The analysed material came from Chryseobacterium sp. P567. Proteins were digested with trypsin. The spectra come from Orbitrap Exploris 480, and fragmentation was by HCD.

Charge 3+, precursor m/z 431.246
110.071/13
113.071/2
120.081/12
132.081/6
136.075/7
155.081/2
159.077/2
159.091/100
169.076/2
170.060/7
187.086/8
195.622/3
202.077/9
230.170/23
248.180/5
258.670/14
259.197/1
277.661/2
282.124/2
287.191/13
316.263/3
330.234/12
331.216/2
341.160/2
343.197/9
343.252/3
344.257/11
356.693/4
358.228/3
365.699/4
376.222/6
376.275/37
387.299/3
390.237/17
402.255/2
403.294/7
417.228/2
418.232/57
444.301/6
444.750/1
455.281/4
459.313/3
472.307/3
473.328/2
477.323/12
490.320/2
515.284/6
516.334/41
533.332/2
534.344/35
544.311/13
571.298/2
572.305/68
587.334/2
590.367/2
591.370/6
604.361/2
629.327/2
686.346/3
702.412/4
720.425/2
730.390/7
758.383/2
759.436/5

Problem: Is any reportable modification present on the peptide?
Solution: The answer is yes: a TMT 6/10/11-plex tag on the N-terminus and a TMT 6/10/11-plex tag on K8.

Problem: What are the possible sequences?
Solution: (tmt)-GMPGWGTK(tmt)
Probability: 99%

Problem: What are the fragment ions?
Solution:
* 155.081 = int(PG)
* 159.077 = int(GT)
* 159.091 = imm(W)
* 230.170 = cleaved tag
* 258.670 = y3-18^2+
* 259.197 = a1
* 287.191 = b1
* 341.160 = int(PGW)
* 376.275 = y1
* 390.237 = a2
* 418.232 = b2
* 459.313 = y2-18
* 477.323 = y2
* 515.284 = b3
* 516.334 = y3-18
* 534.344 = y3
* 544.311 = a4
* 572.305 = b4
* 702.412 = y4-18
* 720.425 = y4
* 730.390 = a5
* 758.383 = b5
* 759.436 = y5-18

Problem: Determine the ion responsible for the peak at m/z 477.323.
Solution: The ion y2 gives the peak at m/z 477.323; it corresponds to the last 2 residues (TK), charge 1+.

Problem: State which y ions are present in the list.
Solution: y1, y2, y3 and y4.

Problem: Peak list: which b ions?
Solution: b1, b2, b3, b4 and b5.

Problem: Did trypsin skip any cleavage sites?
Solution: None present.